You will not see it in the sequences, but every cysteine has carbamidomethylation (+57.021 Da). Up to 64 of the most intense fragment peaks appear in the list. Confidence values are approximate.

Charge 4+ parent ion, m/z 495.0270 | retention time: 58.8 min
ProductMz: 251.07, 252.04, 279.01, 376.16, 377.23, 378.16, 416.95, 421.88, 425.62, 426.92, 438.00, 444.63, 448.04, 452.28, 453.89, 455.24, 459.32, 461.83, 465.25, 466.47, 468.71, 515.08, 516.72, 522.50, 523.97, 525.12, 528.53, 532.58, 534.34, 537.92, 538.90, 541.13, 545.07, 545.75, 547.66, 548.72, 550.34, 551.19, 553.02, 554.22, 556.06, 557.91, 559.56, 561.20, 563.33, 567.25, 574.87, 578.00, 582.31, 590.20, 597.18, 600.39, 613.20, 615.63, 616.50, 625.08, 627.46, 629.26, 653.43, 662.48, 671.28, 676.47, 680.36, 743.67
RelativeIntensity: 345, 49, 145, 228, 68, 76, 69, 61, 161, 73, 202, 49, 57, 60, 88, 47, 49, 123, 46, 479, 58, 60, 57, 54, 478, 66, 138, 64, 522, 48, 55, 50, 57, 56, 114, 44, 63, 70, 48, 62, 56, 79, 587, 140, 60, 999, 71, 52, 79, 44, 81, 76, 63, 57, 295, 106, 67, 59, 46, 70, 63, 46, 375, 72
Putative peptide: DYVLKKIAATGGRIDNRS (confidence 0.99)
Elemental formula: C85H145N27O27
Calculated mass: 1976.0803 Da
Explained intensity: 55%
Bond coverage: 7 of 17
Protein's organism: Schizosaccharomyces pombe
Neutral mass: 1976.079 Da
Order taken from the database: D1-Y2, L4-K5, K6-I7, A9-T10, G11-D15, N16-S18
Ion assignments: 251.07: a2, 279.01: b2, 376.16: y3, 377.23: y3 iso1, 378.16: b3, 438.00: y8++, 453.89: y13+++, 466.47: b8++, 523.97: y10++, 534.34: y15+++, 559.56: y11++, 567.25: y16+++, 680.36: y13++

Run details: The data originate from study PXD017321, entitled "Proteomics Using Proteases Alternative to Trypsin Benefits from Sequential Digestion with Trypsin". Sample organism: Schizosaccharomyces pombe OY26. Sample conditions: strain: oy26; material: whole cell lysate; extract: in-gel digest with AspN. The sample was digested using Asp-N. Fragmentation: CID; instrument: LTQ Orbitrap Elite. Fragment m/z values are accurate only to about 0.5.